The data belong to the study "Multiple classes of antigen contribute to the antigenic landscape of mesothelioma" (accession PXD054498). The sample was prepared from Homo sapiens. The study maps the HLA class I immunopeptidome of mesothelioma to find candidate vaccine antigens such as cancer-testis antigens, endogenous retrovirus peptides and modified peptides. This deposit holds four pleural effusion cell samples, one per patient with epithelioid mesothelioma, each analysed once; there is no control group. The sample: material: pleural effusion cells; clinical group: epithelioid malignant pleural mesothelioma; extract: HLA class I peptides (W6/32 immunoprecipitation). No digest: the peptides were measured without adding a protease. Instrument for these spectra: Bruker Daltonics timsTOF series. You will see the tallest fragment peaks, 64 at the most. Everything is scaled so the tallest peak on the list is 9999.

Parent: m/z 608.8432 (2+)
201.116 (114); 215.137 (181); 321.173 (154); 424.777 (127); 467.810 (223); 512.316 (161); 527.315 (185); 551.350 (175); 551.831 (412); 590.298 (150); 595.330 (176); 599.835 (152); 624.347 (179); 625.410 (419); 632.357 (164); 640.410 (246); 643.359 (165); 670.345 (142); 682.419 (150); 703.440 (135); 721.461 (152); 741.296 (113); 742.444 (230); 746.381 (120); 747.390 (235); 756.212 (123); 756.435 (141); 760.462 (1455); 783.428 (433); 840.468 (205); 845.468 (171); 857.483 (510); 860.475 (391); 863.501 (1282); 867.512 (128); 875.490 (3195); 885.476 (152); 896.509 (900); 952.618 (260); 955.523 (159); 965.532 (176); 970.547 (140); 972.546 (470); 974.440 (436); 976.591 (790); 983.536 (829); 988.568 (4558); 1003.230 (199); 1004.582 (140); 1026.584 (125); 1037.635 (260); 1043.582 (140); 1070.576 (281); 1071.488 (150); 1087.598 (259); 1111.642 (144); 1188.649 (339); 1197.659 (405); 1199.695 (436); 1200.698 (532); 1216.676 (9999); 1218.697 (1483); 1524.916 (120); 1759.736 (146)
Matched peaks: {"y3": 321.17, "prec-H2O^2": 599.84, "b6": 670.35, "y6": 703.44, "y7-H2O": 742.44, "y7": 760.46, "b7": 783.43, "y8-H2O": 857.48, "y8": 875.49, "b8": 896.51, "b9-H2O": 965.53, "y9-H2O": 970.55, "b9": 983.54, "y9": 988.57, "b10": 1070.58, "prec": 1216.68}
Top candidate: DIIDGRILSSK (confidence 99%)
Monoisotopic mass: 1215.6823 Da | Explained intensity: 63% | Cleavages seen: 9 of 10 | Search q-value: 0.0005 | Source protein: Tensin-3 (TNS3, Q68CZ2) | Position in protein: 828-838 | Species: Homo sapiens | Precursor neutral mass: 1215.672 Da | Order not shown by the fragments: D1-I2